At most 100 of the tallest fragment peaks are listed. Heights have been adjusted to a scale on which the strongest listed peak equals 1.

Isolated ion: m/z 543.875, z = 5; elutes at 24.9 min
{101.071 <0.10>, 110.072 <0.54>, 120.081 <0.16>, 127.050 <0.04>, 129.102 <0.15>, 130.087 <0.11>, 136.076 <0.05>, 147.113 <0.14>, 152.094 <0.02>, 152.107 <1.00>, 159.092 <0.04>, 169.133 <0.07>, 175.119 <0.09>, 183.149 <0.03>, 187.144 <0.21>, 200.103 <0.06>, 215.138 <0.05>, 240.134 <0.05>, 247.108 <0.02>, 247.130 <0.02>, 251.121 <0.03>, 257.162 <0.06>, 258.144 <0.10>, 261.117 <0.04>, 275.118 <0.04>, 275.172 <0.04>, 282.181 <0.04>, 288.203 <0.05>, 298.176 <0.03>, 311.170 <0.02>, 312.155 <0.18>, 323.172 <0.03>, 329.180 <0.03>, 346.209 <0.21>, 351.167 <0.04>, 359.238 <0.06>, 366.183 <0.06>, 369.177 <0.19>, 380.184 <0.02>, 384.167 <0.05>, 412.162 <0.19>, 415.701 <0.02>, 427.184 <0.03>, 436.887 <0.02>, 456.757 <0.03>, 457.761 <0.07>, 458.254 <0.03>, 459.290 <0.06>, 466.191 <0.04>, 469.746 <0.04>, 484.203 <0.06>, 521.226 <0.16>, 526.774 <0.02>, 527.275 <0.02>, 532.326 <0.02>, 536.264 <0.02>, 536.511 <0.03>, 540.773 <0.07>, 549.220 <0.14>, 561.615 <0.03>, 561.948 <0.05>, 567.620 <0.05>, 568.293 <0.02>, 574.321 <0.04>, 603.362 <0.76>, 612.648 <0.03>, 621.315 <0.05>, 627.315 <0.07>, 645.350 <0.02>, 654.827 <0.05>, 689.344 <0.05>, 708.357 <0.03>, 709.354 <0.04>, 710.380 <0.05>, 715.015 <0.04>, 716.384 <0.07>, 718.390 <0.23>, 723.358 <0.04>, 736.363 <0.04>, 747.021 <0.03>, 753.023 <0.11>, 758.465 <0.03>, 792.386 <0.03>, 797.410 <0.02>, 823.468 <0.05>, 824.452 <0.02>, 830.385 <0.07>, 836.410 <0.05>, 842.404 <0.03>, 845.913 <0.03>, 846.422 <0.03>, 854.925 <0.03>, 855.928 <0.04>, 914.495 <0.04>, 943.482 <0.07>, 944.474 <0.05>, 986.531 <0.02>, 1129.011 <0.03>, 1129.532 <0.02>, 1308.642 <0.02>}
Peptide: (pyro)-QYHHPLAIHLDHHTK(cr)FDDIAQK
Posterior probability: 99%
Modified residues: cyclisation to pyroglutamate on the N-terminus and crotonylation on K15
Chemical formula: C125H179N35O34
Intensity explained: 40%
Backbone bonds with an ion: 16 of 21
Source protein: D-tagatose-1,6-bisphosphate aldolase subunit GatY (gatY, P0C8J6)
Taxon: Escherichia coli
Precursor neutral mass: 2714.339 Da
Residues whose order the peaks leave open: Q1-H3, P5-L6, L10-D11, H13-T14
Matched peaks: {"101.07": "immonium Q", "110.07": "immonium H", "120.08": "immonium F", "129.10": "y1-H2O", "130.09": "y1-NH3", "136.08": "immonium Y", "147.11": "y1", "247.11": "a2", "257.16": "y2-H2O", "258.14": "y2-NH3", "275.12": "b4++", "275.17": "y2", "282.18": "int(PLA)", "329.18": "y3-NH3", "346.21": "y3", "380.18": "b6++", "384.17": "a3", "412.16": "b3", "415.70": "b7++", "436.89": "b11+++", "459.29": "y4", "521.23": "a4", "532.33": "int(PLAIH)", "540.77": "b9++", "549.22": "b4", "561.95": "b14+++", "574.32": "y5", "627.32": "b15+++", "654.83": "b11++", "689.34": "y6", "723.36": "b12++", "753.02": "b18+++", "830.39": "b7", "836.41": "y7", "842.40": "b14++", "943.48": "b8", "1308.64": "b11"}

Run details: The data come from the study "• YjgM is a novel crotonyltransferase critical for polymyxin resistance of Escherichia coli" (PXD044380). This sample is of Escherichia coli origin. Conditions of this sample: material: whole-cell protein; genotype: wild type; extract: crotonyl-lysine peptide enrichment. Enzyme used for proteolysis: trypsin. Fragmentation by HCD; spectra measured on Q Exactive.